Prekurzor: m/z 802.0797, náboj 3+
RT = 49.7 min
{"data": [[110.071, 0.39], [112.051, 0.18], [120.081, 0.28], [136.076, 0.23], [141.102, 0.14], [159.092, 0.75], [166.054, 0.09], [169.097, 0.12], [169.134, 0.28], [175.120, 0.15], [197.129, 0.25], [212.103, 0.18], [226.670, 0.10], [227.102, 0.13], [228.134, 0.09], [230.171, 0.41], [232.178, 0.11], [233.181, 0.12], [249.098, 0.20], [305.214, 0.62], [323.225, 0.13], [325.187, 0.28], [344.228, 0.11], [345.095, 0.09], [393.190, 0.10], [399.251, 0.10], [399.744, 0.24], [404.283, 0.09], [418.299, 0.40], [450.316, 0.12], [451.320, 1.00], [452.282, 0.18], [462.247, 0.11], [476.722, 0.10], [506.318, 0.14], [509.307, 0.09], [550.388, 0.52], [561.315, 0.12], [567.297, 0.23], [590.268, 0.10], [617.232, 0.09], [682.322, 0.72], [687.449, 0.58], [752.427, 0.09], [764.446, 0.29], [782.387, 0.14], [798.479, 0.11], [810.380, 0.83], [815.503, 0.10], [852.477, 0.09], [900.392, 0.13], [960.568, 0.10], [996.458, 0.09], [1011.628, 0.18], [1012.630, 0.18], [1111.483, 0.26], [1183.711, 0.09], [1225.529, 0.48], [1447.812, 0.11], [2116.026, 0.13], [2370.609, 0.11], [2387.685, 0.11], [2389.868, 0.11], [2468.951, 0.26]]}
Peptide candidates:
* (tmtpro)-LC(mmts)DQWDNPAPVQHVK(tmtpro) (99%)
Mods: a TMTpro tag on the N-terminus, methylthio (MMTS) blocking on C2 and a TMTpro tag on K15
Theoretical neutral mass: 2403.2325 Da
Bonds covered: 12 of 14
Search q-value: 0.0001
Neutral mass: 2403.217 Da
Ions assigned:
110.071 imm. H
141.102 internal PA-CO
159.092 imm. W
169.097 internal PA
169.134 internal PV-CO
197.129 internal PV
212.103 internal NP
228.134 internal VQ
305.214 intact tag
325.187 internal PVQ
344.228 y3²⁺
399.744 y4-NH3²⁺
418.299 b1
451.320 y1
462.247 internal PVQH
506.318 y6²⁺
550.388 y2
561.315 internal PVQHV
567.297 b2
682.322 b3
687.449 y3
782.387 a4
798.479 y4-NH3
810.380 b4
815.503 y4
996.458 b5
1011.628 y6
1012.630 y6 M+1
1111.483 b6
1225.529 b7

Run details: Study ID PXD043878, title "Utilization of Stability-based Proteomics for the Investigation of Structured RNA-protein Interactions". The sample originates from Homo sapiens. Sample conditions: strain: LNCaP; material: nuclear lysate. The digest was prepared with trypsin. The instrument was Orbitrap Exploris 480, and the fragmentation method was HCD.